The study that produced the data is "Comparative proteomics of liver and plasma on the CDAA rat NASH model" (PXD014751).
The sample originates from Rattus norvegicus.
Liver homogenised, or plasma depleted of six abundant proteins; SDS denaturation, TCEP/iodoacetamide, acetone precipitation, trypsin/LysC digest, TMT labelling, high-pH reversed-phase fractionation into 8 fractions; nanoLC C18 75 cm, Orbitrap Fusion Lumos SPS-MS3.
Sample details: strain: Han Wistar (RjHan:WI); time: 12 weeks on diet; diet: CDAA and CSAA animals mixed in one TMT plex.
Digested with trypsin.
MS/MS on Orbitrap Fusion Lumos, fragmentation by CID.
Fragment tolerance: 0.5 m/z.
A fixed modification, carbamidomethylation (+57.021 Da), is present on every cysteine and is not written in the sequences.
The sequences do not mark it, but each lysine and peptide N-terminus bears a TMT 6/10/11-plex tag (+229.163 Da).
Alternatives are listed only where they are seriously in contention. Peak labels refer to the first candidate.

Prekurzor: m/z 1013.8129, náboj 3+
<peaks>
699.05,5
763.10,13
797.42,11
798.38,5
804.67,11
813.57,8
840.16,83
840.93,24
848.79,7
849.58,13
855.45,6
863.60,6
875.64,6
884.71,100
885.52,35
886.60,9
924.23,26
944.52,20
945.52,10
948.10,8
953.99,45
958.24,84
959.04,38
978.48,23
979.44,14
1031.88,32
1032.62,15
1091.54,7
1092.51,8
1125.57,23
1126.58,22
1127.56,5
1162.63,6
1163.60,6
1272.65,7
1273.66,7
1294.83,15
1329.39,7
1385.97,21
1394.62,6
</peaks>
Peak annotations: y9 = 978.48, y10 = 1125.57, y11 = 1272.65, b12^2+ = 763.10, b13^2+ = 813.57, b14^2+ = 848.79, b15^2+ = 884.71, b16^2+ = 958.24, b17^2+ = 1031.88, b13-H2O^2+ = 804.67, b14-H2O^2+ = 840.16, b15-H2O^2+ = 875.64, y9 isotope = 979.44, y11 isotope = 1273.66
Leading candidate: ATIANM(ox)CPEYGATAAFFPVDDVSIAY
Estimated confidence: 0.60
Close rivals: something else (0.40)